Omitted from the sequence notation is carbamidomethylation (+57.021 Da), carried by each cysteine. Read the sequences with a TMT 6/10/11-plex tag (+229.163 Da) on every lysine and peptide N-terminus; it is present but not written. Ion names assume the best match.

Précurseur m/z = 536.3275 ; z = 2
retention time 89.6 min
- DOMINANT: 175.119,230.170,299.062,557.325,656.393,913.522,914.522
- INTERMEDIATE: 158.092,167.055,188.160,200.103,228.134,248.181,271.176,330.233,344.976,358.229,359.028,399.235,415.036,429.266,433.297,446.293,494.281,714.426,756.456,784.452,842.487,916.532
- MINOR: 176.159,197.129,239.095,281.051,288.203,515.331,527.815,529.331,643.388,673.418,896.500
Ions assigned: 175.119 -> y1+; 288.203 -> y2+; 515.331 -> y4+; 643.388 -> y5+; 714.426 -> y6+; 358.229 -> b1+; 429.266 -> b2+; 557.325 -> b3+; 656.393 -> b4+; 784.452 -> b5+; 158.092 -> y1-NH3+; 271.176 -> y2-NH3+; 399.235 -> y3-NH3+; 330.233 -> a1+; 529.331 -> a3+; 756.456 -> a5+; 527.815 -> p-NH3++; 200.103 -> internal AQ; 228.134 -> internal QV; 230.170 -> cleaved tag
Likeliest peptide: QAQVQIR
ID confidence: confident, 99%
Modifications: only the fixed ones
Monoisotopic mass: 1070.6399 Da
Backbone bonds with an ion: 6 of 6
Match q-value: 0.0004
Residues the ladder does not order: none

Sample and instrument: The material is from Homo sapiens. Sample details: material: lung tissue; clinical group: never-smoker lung adenocarcinoma without EGFR or ALK alteration; extract: tryptic peptides, high-pH reversed-phase fraction, global proteome; fraction: 8. Cleaved with trypsin. Acquisition: HCD on Q Exactive.